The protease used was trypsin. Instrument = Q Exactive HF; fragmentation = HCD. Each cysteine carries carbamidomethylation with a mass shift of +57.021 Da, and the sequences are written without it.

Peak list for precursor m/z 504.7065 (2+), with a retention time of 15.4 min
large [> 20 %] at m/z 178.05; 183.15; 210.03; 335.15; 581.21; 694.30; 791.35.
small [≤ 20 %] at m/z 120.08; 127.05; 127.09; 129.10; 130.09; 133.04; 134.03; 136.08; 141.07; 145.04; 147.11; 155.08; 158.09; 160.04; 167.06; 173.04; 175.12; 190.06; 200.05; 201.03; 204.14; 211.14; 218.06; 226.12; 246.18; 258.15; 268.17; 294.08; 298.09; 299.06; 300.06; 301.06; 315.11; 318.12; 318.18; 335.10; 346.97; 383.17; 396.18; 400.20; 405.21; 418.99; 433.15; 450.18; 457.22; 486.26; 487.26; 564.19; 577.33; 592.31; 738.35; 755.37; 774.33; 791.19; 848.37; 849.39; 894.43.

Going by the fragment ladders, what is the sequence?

With a charge of 2+, the precursor at m/z 504.7065 amounts to 1007.398 Da as a neutral molecule.

y-ion ladder, read starting at the C-terminus, from H2O plus a proton (19.018):
y1 175.12: +156.10 = R
y2 335.15: +160.03 = C(+57.02)
y3 450.18: +115.03 = D
y4 581.21: +131.03 = M
y5 694.30: +113.09 = L/I
y6 791.35: +97.05 = P
y7 848.37: +57.02 = G
From: last y ion; to: whole peptide (MH+); difference: 160.04 = C(+57.02)

Take a proton (1.007) as the start and read the b series from the N-terminus:
b2 218.06: +217.05 = a gap that could be C(+57.02) + G
b3 315.11: +97.05 = P

This spectrum was matched to CGPLMDCR, which has a computed mass of 1007.399 Da. The masses do not tell L from I, so that choice is not read from the ladders.

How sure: 99%
Assignments: {"175.12": "y1", "335.15": "y2", "450.18": "y3", "581.21": "y4", "694.30": "y5", "791.35": "y6", "396.18": "y6^2", "848.37": "y7", "218.06": "b2", "315.11": "b3", "158.09": "y1-NH3", "318.12": "y2-NH3", "433.15": "y3-NH3", "564.19": "y4-NH3", "774.33": "y6-NH3", "200.05": "b2-H2O", "133.04": "a1", "190.06": "a2", "127.09": "int. GP-CO", "155.08": "int. GP", "183.15": "int. PL-CO", "211.14": "int. PL", "268.17": "int. GPL"}